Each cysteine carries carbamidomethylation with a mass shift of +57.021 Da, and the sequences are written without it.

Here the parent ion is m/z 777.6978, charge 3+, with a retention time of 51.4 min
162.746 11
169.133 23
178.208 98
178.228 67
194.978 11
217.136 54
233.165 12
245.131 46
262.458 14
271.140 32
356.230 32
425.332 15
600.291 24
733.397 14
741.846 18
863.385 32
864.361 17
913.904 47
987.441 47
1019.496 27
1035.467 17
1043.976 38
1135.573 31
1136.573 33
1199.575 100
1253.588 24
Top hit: IMLFTNEDNPHGNDSAK(gg)ASR
Confidence in the match: 0.90
Molecular formula: C96H151N31O35S | Monoisotopic mass: 2330.0710 Da | Error: +0.3 ppm | Bond coverage: 9 of 19 | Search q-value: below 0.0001 | Protein match: X-ray repair cross-complementing protein 6 (XRCC6, P12956) | Residues: 166-185 | Organism: Homo sapiens | Precursor neutral mass: 2330.072 Da | Stretches of unproven order: I1-M2, N6-E7, D8-N9, P10-H11, G12-D14, S15-A18, S19-R20
Fragment matches: 217.136 = a2 | 245.131 = b2 | 733.397 = y6 | 741.846 = y13++ | 863.385 = y15++ | 913.904 = y16++ | 987.441 = y17++ | 1019.496 = y9 | 1035.467 = b18++ | 1043.976 = y18++ | 1253.588 = y11

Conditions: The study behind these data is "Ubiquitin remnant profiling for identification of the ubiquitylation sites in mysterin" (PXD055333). Sampled organism(s): Homo sapiens. Enzyme: trypsin. The spectra come from Orbitrap Fusion Lumos, and fragmentation was by HCD.